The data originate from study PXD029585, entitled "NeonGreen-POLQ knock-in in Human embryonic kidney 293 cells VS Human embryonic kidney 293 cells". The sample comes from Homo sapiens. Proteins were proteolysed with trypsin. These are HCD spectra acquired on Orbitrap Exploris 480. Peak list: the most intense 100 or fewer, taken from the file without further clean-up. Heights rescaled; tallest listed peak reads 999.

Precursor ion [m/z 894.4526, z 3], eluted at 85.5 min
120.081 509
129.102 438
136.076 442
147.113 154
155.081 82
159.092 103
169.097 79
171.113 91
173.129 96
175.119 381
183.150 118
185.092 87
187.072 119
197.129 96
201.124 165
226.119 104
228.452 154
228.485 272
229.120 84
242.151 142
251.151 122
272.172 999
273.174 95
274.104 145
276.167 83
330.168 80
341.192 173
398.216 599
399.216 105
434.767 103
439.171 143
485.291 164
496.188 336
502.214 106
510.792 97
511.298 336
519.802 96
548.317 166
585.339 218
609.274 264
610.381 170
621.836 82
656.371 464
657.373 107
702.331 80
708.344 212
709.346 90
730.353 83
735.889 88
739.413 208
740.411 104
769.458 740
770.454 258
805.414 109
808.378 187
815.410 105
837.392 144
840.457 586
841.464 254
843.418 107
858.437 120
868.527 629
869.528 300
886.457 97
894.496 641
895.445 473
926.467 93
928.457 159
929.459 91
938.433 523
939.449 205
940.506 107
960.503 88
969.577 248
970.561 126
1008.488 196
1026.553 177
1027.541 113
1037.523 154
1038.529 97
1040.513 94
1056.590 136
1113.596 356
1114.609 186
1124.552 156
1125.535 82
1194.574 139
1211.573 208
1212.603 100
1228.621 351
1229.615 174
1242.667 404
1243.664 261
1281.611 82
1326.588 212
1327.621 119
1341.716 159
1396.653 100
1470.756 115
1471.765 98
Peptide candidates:
  KGGGTALAIVTSGELDSSVTEVLGS[+79.9663]PR - 99%
Elemental formula: C110H190N31O44P
Theoretical neutral mass: 2680.3321 Da
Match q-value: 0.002
Stretches of unproven order: K1-L7, G13-E14
Identified fragments:
175.119: y1
272.172: y2
439.171: y3
496.188: y4
609.274: y5
708.344: y6
837.392: y7
938.433: y8
1037.523: y9
1124.552: y10
1211.573: y11
1326.588: y12
585.339: b7
656.371: b8
769.458: b9
868.527: b10
434.767: b10++
969.577: b11
485.291: b11++
1056.590: b12
1242.667: b14
621.836: b14++
1470.756: b16
735.889: b16++
341.192: y3-H3PO4
398.216: y4-H3PO4
511.298: y5-H3PO4
739.413: y7-H3PO4
840.457: y8-H3PO4
1026.553: y10-H3PO4
1113.596: y11-H3PO4
1228.621: y12-H3PO4
1341.716: y13-H3PO4
858.437: y17-H3PO4++
1040.513: y20-NH3++
169.097: b2-NH3
226.119: b3-NH3
519.802: b12-H2O++
548.317: b13-H2O++
171.113: int(LG)
173.129: int(VT-CO)
187.072: int(GE)
201.124: int(VT)
229.120: int(LD)
274.104: int(SGE)
330.168: int(VTE)
273.174: y2 isotope
399.216: y4-H3PO4 isotope
657.373: b8 isotope
709.346: y6 isotope
740.411: y7-H3PO4 isotope
770.454: b9 isotope
841.464: y8-H3PO4 isotope
869.528: b10 isotope
1038.529: y9 isotope
1114.609: y11-H3PO4 isotope
1229.615: y12-H3PO4 isotope
1243.664: b14 isotope
1471.765: b16 isotope